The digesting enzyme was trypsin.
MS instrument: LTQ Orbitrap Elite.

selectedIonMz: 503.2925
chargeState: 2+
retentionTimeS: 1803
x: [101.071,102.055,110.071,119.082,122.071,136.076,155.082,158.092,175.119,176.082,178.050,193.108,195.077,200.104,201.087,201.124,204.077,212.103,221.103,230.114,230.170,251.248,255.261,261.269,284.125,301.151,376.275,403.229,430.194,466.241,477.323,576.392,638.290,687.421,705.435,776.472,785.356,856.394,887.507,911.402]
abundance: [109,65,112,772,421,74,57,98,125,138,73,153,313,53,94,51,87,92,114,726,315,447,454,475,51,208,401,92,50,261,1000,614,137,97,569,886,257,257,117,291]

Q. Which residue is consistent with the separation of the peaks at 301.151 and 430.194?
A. Subtraction gives 129.043, which matches the residue mass of glutamate (E) (129.043).

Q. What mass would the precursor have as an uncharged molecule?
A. It is 1004.570 Da, since (m/z − 1.00728) × 2 gives that value.

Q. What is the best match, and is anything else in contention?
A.
* TQAEVTK(+229.16) (prob. 99%)

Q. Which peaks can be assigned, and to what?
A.
376.28 → y1
477.32 → y2
576.39 → y3
705.44 → y4
776.47 → y5
230.11 → b2
301.15 → b3
430.19 → b4
687.42 → y4-H2O
887.51 → y6-NH3
212.10 → b2-H2O
284.13 → b3-NH3
200.10 → QA internal
201.09 → AE internal
201.12 → VT internal
101.07 → imm Q
102.06 → imm E
230.17 → whole tag

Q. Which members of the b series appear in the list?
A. b2, b3 and b4.

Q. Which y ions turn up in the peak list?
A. y1, y2, y3, y4 and y5.

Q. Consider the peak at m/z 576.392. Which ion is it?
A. The annotation at m/z 576.392 is y3, which stands for the last 3 residues (VTK), charge 1+.

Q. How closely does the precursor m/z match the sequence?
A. The mass error is -0.1 ppm, as the calculated m/z is 503.2925.